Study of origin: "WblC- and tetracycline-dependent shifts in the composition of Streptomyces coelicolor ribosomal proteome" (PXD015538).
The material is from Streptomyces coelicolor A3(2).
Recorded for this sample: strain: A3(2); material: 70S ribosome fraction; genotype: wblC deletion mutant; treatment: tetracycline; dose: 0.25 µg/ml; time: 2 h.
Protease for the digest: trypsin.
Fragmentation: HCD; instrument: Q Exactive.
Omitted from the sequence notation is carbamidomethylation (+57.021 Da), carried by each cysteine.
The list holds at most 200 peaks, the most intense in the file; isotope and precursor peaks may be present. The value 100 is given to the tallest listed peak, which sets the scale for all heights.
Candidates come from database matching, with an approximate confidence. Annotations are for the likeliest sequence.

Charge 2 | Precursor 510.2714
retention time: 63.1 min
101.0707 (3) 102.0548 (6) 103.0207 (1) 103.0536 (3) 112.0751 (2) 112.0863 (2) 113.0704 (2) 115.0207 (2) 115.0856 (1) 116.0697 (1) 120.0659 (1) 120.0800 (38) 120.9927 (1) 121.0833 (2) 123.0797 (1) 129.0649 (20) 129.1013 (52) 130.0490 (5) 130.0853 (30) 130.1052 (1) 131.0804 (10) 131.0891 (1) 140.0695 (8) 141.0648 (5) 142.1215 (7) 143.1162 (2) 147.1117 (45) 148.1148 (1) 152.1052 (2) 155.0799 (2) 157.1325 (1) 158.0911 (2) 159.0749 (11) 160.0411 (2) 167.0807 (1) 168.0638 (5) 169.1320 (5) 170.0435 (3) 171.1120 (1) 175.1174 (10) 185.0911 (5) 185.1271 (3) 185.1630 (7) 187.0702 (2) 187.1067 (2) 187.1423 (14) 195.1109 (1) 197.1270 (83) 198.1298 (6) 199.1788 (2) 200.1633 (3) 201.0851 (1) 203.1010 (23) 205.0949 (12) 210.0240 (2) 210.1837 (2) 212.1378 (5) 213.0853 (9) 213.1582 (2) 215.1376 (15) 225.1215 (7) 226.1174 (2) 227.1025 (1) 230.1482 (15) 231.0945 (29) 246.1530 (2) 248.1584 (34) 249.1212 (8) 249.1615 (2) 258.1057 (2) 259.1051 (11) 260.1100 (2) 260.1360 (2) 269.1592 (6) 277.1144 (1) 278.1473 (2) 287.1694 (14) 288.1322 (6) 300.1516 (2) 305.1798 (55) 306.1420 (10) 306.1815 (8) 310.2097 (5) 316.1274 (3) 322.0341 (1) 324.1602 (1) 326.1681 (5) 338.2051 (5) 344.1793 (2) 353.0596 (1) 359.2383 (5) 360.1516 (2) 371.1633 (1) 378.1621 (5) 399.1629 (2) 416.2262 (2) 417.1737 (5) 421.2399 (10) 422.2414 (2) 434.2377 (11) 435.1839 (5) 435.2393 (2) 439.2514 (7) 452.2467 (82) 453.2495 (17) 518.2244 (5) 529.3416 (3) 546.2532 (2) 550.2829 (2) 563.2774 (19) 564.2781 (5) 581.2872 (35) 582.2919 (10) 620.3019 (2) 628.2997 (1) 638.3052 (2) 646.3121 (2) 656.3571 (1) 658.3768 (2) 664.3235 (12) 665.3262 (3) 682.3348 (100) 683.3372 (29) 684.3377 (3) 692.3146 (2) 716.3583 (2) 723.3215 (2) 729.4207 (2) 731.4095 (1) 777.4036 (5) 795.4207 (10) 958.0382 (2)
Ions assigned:
147.1117 y1
248.1584 y2
305.1798 y3
452.2467 y4
581.2872 y5
682.3348 y6
795.4207 y7
225.1215 b2
338.2051 b3
439.2514 b4
129.1013 y1-H2O
130.0853 y1-NH3
230.1482 y2-H2O
287.1694 y3-H2O
434.2377 y4-H2O
563.2774 y5-H2O
664.3235 y6-H2O
777.4036 y7-H2O
421.2399 b4-H2O
550.2829 b5-H2O
197.1270 a2
310.2097 a3
131.0804 int(GT-CO)
141.0648 int(GT-H2O)
159.0749 int(GT)
187.1423 int(IT-CO)
203.1010 int(TE-CO)
205.0949 int(FG)
213.0853 int(TE-H2O)
215.1376 int(IT)
231.0945 int(TE)
249.1212 int(EF-CO)
259.1051 int(EF-H2O)
277.1144 int(EF)
288.1322 int(FGT-H2O)
306.1420 int(FGT)
326.1681 int(ITE-H2O)
344.1793 int(ITE)
360.1516 int(TEF-H2O)
378.1621 int(TEF)
435.1839 int(TEFG)
101.0707 imm. Q
102.0548 imm. E
120.0800 imm. F
121.0833 imm. F M+1
130.1052 y1-H2O M+1
131.0891 y1-NH3 M+1
148.1148 y1 M+1
198.1298 a2 M+1
249.1615 y2 M+1
260.1100 int(EF-H2O) M+1
306.1815 y3 M+1
422.2414 b4-H2O M+1
435.2393 y4-H2O M+1
453.2495 y4 M+1
564.2781 y5-H2O M+1
582.2919 y5 M+1
665.3262 y6-H2O M+1
683.3372 y6 M+1
684.3377 y6 M+2
Top hit: [Gln->pyro-Glu]-QIITEFGTK
Confidence: 0.99
Runners-up: none close
Mods: cyclisation to pyroglutamate on the N-terminus
Elemental formula: C47H74N10O15
Theoretical neutral mass: 1018.5335 Da
Mass error: -5.2 ppm
Bond coverage: 7 of 8
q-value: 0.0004
Protein match: Small ribosomal subunit protein uS15 (rpsO, O86655)
Protein positions: 10-18
Measured neutral mass: 1018.528 Da
Residues the ladder does not order: Q1-I2